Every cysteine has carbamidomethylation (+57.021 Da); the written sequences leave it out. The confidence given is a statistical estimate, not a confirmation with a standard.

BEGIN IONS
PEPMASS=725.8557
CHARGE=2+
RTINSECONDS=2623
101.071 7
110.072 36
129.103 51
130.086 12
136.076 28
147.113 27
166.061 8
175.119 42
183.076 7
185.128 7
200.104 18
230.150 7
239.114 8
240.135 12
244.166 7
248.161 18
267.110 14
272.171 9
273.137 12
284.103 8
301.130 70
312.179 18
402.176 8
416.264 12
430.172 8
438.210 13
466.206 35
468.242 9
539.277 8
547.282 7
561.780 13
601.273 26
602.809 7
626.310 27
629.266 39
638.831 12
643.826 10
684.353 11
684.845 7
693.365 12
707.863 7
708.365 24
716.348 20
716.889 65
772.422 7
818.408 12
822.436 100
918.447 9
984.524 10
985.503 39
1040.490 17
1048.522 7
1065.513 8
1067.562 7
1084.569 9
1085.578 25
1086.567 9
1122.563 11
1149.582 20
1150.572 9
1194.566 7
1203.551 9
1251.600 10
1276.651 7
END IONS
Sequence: AQEHYPVSAGYTK 99%
Formula: C65H95N17O21
Calculated monoisotopic mass: 1449.6888 Da
Backbone bonds with an ion: 10 of 12
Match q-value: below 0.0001
From protein: Lipoprotein lipase (LPL, P06858)
Residues: 117-129
Observed mass: 1449.697 Da
Order not shown by the fragments: A1-Q2, P6-V7
Annotated peaks: 101.071 [imm(Q)]; 110.072 [imm(H)]; 129.103 [y(1)-H2O]; 130.086 [y(1)-NH3]; 136.076 [imm(Y)]; 147.113 [y(1)]; 183.076 [b(2)-NH3]; 200.104 [b(2)]; 230.150 [y(2)-H2O]; 239.114 [int(EH-CO)]; 248.161 [y(2)]; 267.110 [int(EH)]; 273.137 [int(HY-CO)]; 301.130 [int(HY)]; 430.172 [int(EHY)]; 438.210 [a(4)]; 466.206 [b(4)]; 468.242 [y(4)]; 539.277 [y(5)]; 561.780 [y(10)^2]; 601.273 [a(5)]; 626.310 [y(6)]; 629.266 [b(5)]; 708.365 [y(7)-NH3]; 822.436 [y(8)]; 985.503 [y(9)]; 1040.490 [b(10)]; 1122.563 [y(10)]; 1203.551 [b(11)]; 1251.600 [y(11)]

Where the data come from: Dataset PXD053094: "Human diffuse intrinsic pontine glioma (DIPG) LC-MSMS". Organism of origin: Homo sapiens. Experimental condition: material: anti-Flag immunoprecipitate from whole-cell lysate; extract: Flag affinity pull-down, SDS-PAGE gel bands. The protease used was trypsin. Spectra from Q Exactive HF, fragmentation method HCD.